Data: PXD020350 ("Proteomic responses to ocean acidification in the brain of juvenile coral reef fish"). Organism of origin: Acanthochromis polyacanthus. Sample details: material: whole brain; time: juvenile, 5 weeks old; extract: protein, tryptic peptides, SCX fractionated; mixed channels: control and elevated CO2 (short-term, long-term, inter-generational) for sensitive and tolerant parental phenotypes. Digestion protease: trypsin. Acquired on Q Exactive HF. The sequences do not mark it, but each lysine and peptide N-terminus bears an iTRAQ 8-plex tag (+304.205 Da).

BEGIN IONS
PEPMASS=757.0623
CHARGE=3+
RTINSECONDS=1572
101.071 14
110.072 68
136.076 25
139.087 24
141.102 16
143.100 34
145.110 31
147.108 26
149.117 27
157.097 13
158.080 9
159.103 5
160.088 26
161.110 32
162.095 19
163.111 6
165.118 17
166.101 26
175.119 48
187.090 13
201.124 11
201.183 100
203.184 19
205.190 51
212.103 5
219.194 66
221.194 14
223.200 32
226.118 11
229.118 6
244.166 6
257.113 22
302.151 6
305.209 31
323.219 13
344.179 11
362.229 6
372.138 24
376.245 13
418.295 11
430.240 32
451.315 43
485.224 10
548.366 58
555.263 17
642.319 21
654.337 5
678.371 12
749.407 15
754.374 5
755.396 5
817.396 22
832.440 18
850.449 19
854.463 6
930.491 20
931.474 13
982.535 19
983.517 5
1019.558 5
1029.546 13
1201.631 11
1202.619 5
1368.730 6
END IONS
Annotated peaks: y1+ 175.119, y4+ 555.263, y5+ 654.337, y6+ 817.396, y8+ 1029.546, y10+ 1201.631, b1+ 362.229, b4+ 678.371, b5+ 749.407, b6+ 850.449, b16++ 983.517, b6-H2O+ 832.440, imm Q 101.071, imm H 110.072, imm Y 136.076
Top candidate: GSTQATFATAVLYVHNER
Probability correct: 90%
Formula: C93[13C]7H157N28[15N]O31
Theoretical neutral mass: 2268.1805 Da
Backbone bonds with an ion: 11 of 17
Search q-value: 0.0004
Neutral mass: 2268.165 Da